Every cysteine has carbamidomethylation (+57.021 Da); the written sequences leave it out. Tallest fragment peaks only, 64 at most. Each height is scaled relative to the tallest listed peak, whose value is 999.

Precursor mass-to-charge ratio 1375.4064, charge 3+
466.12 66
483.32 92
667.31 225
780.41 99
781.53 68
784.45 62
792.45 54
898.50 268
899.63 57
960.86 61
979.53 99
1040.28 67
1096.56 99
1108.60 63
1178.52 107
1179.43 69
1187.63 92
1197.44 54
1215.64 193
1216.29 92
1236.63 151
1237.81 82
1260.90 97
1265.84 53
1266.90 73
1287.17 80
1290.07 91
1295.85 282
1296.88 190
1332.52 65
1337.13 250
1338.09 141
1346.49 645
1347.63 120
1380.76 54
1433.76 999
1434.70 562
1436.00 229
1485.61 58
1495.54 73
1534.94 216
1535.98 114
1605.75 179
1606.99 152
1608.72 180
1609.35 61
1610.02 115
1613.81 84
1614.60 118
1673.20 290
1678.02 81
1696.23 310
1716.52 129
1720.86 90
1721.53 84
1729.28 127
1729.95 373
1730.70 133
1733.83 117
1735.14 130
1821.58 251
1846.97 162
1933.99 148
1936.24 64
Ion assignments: y5-NH3 at 466.12, y5 at 483.32, y7 at 667.31, y8 at 780.41, b8 at 898.50, b8 M+1 at 899.63, y10 at 979.53, b22 2+ at 1096.56, y12 at 1178.52, y12 M+1 at 1179.43, b24-NH3 2+ or b24-H2O 2+ at 1187.63, y25 2+ at 1215.64, b12 at 1236.63, b12 M+1 at 1237.81, y13 at 1265.84, b26 2+ at 1295.85, b27 2+ at 1346.49, y15 at 1433.76, y15 M+1 at 1434.70, b15 at 1495.54, y16 at 1534.94, y16 M+1 at 1535.98, y17 at 1605.75, b33 2+ at 1609.35, y34 2+ at 1613.81, b34 2+ at 1673.20, b17-H2O at 1678.02, b17 at 1696.23, b35 2+ at 1729.28, y18 at 1733.83, b37 2+ at 1821.58, y19 at 1846.97, y20 at 1933.99
Ranked matches:
#1 YRLPPGVDPAAVTSALSPEGVLSIQATPASAQAQLPSPPAAK (90%)
PTMs: none
Mass error: +0.5 ppm
Share of listed intensity explained: 65%
Bonds covered: 17 of 41
Stretches of unproven order: Y1-D8, P9-V12, T13-A15, L16-S17, P18-L22, P28-A29, A31-Q32, P36-S37, P38-K42

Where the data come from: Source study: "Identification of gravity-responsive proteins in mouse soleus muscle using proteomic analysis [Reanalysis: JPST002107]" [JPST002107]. Sampled organism(s): Mus musculus. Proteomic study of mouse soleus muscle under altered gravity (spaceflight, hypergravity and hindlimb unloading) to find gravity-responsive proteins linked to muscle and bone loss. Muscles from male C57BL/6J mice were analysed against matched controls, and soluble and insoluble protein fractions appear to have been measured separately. Recorded for this sample: strain: C57BL/6J; material: soleus muscle; treatment: hypergravity. The sample was digested using trypsin. Analysis was carried out on LTQ Orbitrap Elite. Low-resolution MS/MS; allow 0.5 m/z on fragment masses.